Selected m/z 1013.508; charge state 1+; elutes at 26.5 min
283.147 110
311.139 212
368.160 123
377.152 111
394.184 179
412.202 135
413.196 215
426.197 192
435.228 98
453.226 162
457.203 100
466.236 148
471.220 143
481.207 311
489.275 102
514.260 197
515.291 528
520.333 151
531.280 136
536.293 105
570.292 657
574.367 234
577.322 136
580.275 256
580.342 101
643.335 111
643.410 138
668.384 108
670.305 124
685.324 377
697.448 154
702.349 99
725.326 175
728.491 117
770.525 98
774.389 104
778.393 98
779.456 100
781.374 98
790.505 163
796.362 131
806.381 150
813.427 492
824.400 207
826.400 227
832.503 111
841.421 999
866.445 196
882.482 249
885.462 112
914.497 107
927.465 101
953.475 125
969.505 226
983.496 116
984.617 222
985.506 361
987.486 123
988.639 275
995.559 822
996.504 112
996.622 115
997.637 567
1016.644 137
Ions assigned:
841.42 b7
515.29 y5
813.43 a7
685.32 b6
481.21 b4-H2O
580.28 b5-H2O
311.14 b2
824.40 b7-NH3
866.45 y8
996.50 precursor-NH3
283.15 a2
Suggested sequence: FYTSVSRPG (prob. 99%)
Modifications: none | Intensity explained: 29% | Bond coverage: 5 of 8 | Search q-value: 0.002 | Source protein: HLA class I histocompatibility antigen, B alpha chain (HLA-B, P01889) | Precursor neutral mass: 1012.501 Da | Residues the ladder does not order: T3-S4, V5-S6, P8-G9

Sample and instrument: The specimen is from Homo sapiens. Sample conditions: material: pancreatic islets; clinical group: non-diabetic donor; treatment: none (untreated); extract: HLA class I-bound peptides (W6/32 immunoprecipitation). No protease was used to prepare these peptides. The peptides were measured on timsTOF SCP.